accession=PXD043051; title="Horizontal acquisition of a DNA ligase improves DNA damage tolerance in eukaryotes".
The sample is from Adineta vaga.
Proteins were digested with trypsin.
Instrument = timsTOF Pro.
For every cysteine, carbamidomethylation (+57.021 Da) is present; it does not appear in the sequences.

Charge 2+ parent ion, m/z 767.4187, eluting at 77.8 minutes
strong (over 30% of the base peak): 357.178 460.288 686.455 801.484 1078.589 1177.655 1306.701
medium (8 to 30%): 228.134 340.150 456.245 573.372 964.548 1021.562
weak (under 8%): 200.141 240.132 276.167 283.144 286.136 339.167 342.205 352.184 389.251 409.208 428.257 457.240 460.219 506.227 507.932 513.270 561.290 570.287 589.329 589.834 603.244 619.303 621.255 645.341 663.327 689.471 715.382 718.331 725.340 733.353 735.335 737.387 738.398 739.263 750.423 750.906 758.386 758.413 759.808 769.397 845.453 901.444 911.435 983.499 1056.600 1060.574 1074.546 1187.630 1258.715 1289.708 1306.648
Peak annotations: [(200.14, "a2"), (228.13, "b2"), (276.17, "y2"), (339.17, "b3-H2O"), (340.15, "b3-NH3"), (342.21, "internal-IEV"), (357.18, "b3"), (389.25, "y3"), (456.25, "b4"), (460.29, "y4"), (513.27, "b5"), (570.29, "b6"), (573.37, "y5"), (589.33, "y11++"), (589.83, "y11++ 13C"), (645.34, "y12-NH3++"), (686.46, "y6"), (733.35, "b7"), (758.41, "parent-H2O++"), (801.48, "y7"), (964.55, "y8"), (1021.56, "y9"), (1060.57, "y10-H2O"), (1074.55, "b10"), (1078.59, "y10"), (1177.66, "y11"), (1306.70, "y12")]
Best candidate: NIEVGGYDLIALTR
Est. probability: 99%
Also possible: n/a
PTMs: none
Formula: C68H112N18O22
Calculated mass: 1532.8199 Da
Precursor mass error: +1.9 ppm
Backbone bonds with an ion: 11 of 13
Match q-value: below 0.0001
Order taken from the database: N1-I2, T13-R14